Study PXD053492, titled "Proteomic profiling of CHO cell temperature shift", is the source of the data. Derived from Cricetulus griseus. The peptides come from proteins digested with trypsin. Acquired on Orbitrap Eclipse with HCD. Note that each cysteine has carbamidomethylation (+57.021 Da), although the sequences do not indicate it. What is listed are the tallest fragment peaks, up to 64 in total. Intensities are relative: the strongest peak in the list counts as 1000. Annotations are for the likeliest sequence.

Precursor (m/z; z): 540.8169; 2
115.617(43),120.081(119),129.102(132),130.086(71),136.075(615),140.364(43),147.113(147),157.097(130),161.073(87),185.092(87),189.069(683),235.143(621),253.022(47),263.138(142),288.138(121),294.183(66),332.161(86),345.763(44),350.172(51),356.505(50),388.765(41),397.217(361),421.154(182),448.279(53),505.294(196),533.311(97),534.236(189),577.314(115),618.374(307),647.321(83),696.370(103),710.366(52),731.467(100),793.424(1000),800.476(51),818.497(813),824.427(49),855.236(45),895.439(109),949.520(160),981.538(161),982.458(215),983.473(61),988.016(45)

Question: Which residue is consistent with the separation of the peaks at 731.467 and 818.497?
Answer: Observed 87.030, residue mass 87.032, matched to serine (S).

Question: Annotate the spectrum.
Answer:
* 129.102 = y1-18
* 130.086 = y1-17
* 136.075 = Imm-Y
* 147.113 = y1
* 235.143 = a2
* 263.138 = b2
* 332.161 = b3-18
* 350.172 = b3
* 448.279 = y4
* 505.294 = y5
* 618.374 = y6
* 731.467 = y7
* 800.476 = y8-18
* 818.497 = y8

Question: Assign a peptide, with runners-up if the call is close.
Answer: VYSILGSTLK [secure]
Likely also present: MGVPYCIIK (2+, m/z 540.78): b2 189.069, b3 288.138, y4 533.311, y5 696.370, y6 793.424, y8 949.520